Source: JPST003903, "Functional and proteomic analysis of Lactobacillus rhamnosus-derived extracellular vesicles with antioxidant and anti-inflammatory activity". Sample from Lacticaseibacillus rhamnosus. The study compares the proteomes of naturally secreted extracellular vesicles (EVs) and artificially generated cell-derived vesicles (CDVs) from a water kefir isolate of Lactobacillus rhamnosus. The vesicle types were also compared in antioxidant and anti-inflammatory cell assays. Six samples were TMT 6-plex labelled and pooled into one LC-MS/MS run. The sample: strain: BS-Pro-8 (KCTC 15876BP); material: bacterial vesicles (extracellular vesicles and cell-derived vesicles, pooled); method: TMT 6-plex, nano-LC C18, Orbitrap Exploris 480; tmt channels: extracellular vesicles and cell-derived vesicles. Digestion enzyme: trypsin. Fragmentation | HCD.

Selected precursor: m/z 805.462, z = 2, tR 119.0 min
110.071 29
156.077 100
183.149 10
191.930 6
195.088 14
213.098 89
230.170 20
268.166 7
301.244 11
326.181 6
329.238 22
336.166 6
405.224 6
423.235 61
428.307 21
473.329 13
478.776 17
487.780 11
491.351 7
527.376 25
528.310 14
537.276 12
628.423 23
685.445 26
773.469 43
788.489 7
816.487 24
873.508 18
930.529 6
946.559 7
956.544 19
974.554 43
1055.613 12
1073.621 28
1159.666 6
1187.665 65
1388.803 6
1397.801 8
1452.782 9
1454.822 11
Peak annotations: y2 +PK(tmt) 473.329; b6 974.554; b6-H2O 956.544; precursor-CH4SO++ 773.469; tag ion 230.170
Best match: (tmt)-LM(ox)EIIEYPK(tmt)
Estimated confidence: fairly confident, 90%
Formula: C69[13C]8H126N12[15N]2O20S
Monoisotopic mass: 1608.9203 Da
Explained intensity: 16%
Cleavages seen: 2 of 8
Source protein: CTP synthase (pyrG, A0A0E3CKW0)
Location: 490-498
Protein's organism: Lacticaseibacillus rhamnosus
Observed mass: 1608.909 Da